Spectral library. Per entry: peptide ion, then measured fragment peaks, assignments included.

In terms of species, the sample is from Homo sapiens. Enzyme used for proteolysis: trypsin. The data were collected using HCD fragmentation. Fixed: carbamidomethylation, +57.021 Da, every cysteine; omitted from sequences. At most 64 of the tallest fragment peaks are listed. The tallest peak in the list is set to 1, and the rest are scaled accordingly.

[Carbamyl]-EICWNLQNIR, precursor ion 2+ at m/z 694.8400
102.055 0.259 [immonium E]
110.072 0.059
120.081 0.689
129.102 0.302
130.065 0.099
130.086 0.076
131.118 0.261
133.043 0.440 [immonium C(cam)]
136.076 0.292
145.060 0.141 [a1]
147.113 0.096
157.097 0.069
157.134 0.262
159.091 0.333 [immonium W]
171.114 0.073
173.056 1.000 [b1]
175.119 0.581 [y1]
177.101 0.074
185.128 0.224
188.521 0.055
201.124 0.129
205.098 0.071
228.134 0.069 [int(NL)]
242.150 0.093 [int(LQ)]
273.375 0.065
274.121 0.258 [int(IC)]
286.140 0.124 [b2]
288.203 0.119 [y2]
319.118 0.089
355.163 0.090
395.800 0.072
402.244 0.240 [y3]
427.064 0.064
443.217 0.083
530.301 0.131 [y4]
569.264 0.069
690.607 0.076
757.430 0.430 [y6]
943.511 0.439 [y7]
1103.534 0.275 [y8]
1216.919 0.073
Confidence: confident